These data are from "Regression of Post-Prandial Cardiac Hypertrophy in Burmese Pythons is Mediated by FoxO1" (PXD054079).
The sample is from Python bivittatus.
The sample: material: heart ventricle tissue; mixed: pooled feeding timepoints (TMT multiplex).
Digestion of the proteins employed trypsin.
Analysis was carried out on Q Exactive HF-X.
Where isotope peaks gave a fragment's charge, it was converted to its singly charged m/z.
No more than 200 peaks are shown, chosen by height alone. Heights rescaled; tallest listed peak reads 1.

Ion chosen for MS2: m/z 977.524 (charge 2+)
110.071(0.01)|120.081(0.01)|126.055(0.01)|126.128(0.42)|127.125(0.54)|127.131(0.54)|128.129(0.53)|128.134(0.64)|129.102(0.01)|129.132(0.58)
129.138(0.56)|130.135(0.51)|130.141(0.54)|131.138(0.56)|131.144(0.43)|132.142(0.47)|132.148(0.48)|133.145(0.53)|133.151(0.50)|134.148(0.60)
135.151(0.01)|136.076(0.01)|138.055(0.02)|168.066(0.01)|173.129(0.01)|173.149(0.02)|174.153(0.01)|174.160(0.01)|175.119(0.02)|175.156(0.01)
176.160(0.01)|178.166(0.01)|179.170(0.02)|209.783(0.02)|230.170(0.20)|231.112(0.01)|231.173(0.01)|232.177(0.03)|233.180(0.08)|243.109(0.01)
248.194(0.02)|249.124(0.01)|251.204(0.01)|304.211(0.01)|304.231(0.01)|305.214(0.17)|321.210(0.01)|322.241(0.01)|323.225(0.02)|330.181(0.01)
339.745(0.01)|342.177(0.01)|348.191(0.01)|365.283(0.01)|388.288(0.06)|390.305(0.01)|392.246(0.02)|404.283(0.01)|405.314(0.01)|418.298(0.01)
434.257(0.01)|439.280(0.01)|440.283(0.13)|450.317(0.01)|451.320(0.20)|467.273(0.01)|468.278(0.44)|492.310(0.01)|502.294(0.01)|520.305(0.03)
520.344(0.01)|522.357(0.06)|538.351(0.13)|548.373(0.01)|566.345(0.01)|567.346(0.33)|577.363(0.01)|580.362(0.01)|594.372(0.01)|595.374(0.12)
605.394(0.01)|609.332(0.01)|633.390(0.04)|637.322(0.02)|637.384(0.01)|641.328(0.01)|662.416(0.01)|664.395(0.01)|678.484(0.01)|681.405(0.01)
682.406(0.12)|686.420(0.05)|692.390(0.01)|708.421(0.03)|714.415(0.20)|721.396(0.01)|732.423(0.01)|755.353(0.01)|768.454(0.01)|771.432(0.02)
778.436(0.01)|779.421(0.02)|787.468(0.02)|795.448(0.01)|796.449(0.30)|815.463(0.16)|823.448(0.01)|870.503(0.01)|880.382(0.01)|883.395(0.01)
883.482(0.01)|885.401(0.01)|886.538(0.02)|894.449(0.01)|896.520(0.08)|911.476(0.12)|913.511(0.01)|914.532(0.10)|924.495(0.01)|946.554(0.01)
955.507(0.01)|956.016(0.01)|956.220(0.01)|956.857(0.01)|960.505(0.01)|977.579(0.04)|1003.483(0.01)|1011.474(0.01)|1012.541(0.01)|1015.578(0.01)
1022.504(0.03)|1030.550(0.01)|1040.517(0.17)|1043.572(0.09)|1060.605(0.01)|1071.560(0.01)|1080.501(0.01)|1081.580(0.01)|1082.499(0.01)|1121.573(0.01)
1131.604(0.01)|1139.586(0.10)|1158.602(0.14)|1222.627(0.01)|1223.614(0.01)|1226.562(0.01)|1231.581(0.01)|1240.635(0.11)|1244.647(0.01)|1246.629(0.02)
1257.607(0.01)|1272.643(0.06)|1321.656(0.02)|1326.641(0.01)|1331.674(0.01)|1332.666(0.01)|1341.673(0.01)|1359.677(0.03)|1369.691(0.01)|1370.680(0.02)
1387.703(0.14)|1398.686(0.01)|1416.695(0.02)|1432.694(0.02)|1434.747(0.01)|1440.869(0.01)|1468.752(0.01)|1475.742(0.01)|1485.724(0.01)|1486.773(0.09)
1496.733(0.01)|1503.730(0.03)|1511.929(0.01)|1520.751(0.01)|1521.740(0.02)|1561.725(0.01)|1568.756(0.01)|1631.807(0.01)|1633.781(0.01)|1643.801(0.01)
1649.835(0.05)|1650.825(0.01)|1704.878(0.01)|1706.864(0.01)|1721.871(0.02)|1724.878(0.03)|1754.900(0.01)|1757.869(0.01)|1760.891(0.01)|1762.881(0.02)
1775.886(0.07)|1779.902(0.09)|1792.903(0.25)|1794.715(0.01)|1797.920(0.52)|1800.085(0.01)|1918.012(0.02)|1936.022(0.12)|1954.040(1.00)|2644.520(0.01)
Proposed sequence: [TMTpro]-SQIYSFTDADAK[TMTpro]
Certainty: 90%
Elemental formula: C75[13C]14H138N16[15N]4O28
Backbone bonds with an ion: 11 of 11
Protein: von Willebrand factor A domain-containing protein 7-like (LOC112541839, A0A9F5J7N9)
Order not shown by the fragments: none
Marked peaks:
1954.04,precursor
128.13,reporter ion
134.15,reporter ion
129.13,reporter ion
131.14,reporter ion
129.14,reporter ion
127.13,reporter ion
130.14,reporter ion
127.13,reporter ion
133.15,reporter ion
128.13,reporter ion
130.14,reporter ion
133.15,reporter ion
132.15,reporter ion
132.14,reporter ion
131.14,reporter ion
126.13,reporter ion
796.45,b4
451.32,y1
305.21,cleaved tag
1158.60,y8
522.36,y2
633.39,b3
1503.73,b11
520.31,b2
708.42,y4
1246.63,b8
779.42,b4-NH3
1432.69,b10
392.25,b1
1321.66,y9
605.39,a3
883.48,b5
637.38,y3
1071.56,y7
136.08,immonium Y
778.44,b4-H2O
823.45,y5
768.45,a4
120.08,immonium F
924.50,y6
1030.55,b6
1434.75,y10
502.29,b2-H2O
1475.74,a11
1485.72,b11-H2O
1012.54,b6-H2O
492.31,a2
1131.60,b7
135.15,reporter ion